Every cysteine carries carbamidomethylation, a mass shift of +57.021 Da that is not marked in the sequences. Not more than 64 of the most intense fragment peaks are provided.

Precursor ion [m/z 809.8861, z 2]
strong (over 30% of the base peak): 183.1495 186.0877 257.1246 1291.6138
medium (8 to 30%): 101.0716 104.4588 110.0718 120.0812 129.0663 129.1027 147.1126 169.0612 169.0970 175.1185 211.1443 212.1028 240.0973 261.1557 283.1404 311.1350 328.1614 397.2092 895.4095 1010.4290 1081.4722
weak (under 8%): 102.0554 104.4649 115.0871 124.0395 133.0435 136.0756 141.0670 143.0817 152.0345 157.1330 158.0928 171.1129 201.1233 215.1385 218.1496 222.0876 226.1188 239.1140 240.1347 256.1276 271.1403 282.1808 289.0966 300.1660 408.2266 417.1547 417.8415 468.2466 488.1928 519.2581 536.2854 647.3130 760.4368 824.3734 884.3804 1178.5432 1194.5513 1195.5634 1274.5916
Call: GQAAPIADACQQFNK
Confidence in the match: very high, 99%
Chemical formula: C68H107N21O23S | Theoretical neutral mass: 1617.7569 Da | Share of listed intensity explained: 79% | Bonds covered: 12 of 14 | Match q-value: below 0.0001 | Stretches of unproven order: G1-Q2, C10-Q11
Peak identities: 147.1126 y1, 261.1557 y2, 408.2266 y3, 536.2854 y4, 824.3734 y6, 895.4095 y7, 1010.4290 y8, 1081.4722 y9, 1194.5513 y10, 1291.6138 y11, 186.0877 b2, 257.1246 b3, 328.1614 b4, 129.1027 y1-H2O, 519.2581 y4-NH3, 647.3130 y5-NH3, 1274.5916 y11-NH3, 169.0612 b2-NH3, 239.1140 b3-H2O, 240.0973 b3-NH3, 311.1350 b4-NH3, 158.0928 a2, 300.1660 a4, 115.0871 int(AA-CO), 143.0817 int(AA), 169.0970 int(AP), 183.1495 int(PI-CO), 211.1443 int(PI), 240.1347 int(AAP), 271.1403 int(QAA), 282.1808 int(API), 289.0966 int(CQ), 397.2092 int(PIAD), 417.1547 int(CQQ), 468.2466 int(PIADA), 488.1928 int(ACQQ), 101.0716 imm(Q), 120.0812 imm(F), 133.0435 imm(C(cam)), 1195.5634 y10 isotope

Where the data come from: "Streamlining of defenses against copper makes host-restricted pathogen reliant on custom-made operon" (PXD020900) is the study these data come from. The sample comes from Bordetella bronchiseptica. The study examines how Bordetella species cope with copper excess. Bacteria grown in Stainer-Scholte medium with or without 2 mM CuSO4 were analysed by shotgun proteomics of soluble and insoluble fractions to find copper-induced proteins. Recorded for this sample: material: cells; medium: Stainer-Scholte medium. The digestion used trypsin. Note that the instrument was Q Exactive.